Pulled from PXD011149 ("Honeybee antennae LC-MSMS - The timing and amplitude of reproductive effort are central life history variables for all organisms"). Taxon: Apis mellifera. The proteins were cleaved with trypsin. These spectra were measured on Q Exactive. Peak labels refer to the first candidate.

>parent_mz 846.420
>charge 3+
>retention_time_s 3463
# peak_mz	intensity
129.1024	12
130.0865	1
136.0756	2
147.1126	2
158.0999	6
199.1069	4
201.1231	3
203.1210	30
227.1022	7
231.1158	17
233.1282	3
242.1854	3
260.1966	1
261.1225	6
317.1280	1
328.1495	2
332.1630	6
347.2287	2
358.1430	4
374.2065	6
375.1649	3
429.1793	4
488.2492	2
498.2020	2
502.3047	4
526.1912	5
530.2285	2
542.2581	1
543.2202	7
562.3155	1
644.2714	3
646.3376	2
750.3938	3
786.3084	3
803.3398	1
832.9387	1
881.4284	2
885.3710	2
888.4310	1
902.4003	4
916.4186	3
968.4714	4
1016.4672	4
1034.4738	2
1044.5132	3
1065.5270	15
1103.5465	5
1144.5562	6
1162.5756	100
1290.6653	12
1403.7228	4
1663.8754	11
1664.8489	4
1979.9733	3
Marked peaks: 147.1126 y1, 260.1966 y2, 347.2287 y3, 562.3155 y5, 750.3938 y7, 968.4714 y9, 1065.5270 y10, 1162.5756 y11, 1290.6653 y12, 1663.8754 y15, 1979.9733 y18, 1103.5465 y20(2+), 231.1158 b2, 332.1630 b3, 129.1024 y1-H2O, 130.0865 y1-NH3, 242.1854 y2-H2O, 646.3376 y6-NH3, 1144.5562 y11-H2O, 203.1210 a2, 199.1069 internal TP, 201.1231 internal VT, 227.1022 internal PE, 233.1282 internal PY-CO, 261.1225 internal PY, 317.1280 internal MAN, 328.1495 internal TPE, 358.1430 internal PEM, 374.2065 internal PYL, 375.1649 internal NPY, 429.1793 internal PEMA, 488.2492 internal NPYL, 502.3047 internal PYLK, 543.2202 internal PEMAN, 136.0756 immonium Y
Ranked matches:
1. MVTPEMANPYLKPPSMSTSQSLK (prob. 0.99)
PTMs: none; Molecular formula: C110H181N27O35S3; Theoretical neutral mass: 2536.2376 Da; Cleavages seen: 13 of 22; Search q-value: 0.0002; From protein: Sodium/potassium-transporting ATPase subunit beta-2 (410905, A0A7M7H2X0); Protein's organism: Apis mellifera; Observed mass: 2536.238 Da